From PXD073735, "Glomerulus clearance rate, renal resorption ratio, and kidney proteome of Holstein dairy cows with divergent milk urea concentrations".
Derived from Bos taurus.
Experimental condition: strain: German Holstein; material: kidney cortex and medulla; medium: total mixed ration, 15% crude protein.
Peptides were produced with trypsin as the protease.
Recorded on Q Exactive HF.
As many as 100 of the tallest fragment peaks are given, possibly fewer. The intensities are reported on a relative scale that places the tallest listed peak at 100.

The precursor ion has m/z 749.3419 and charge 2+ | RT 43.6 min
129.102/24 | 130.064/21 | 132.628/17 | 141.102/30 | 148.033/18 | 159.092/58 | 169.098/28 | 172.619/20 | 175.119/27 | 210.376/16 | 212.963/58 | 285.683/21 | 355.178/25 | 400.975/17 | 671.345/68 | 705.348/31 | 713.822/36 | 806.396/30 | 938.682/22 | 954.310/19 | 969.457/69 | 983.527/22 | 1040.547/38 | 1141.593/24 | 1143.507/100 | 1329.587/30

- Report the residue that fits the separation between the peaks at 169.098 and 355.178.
  The spacing comes out at 186.080. That corresponds to tryptophan (W), residue mass 186.079.

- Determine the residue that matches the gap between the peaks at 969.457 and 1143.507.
  Taking the difference yields 174.050, in agreement with cysteine (C) with propionamide, residue mass 174.046.

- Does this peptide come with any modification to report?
  Yes. Reportable: propionamide on C4.

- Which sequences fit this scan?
  APWC[Propionamide]YTTNSEVR, probability 99%

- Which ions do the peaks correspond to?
  141.102 -> a2, 159.092 -> imm. W, 169.098 -> b2, 175.119 -> y1, 355.178 -> b3, 705.348 -> y6, 713.822 -> y11++, 806.396 -> y7, 969.457 -> y8, 1143.507 -> y9, 1329.587 -> y10

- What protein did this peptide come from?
  Plasminogen (PLG, P06868), residues 339 to 350.

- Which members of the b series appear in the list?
  b2 and b3.

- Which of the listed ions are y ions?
  y1, y6, y7, y8, y9, y10 and y11.

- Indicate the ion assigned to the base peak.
  The m/z 1143.507 peak is y9, meaning the last 9 residues (CYTTNSEVR), charge 1+.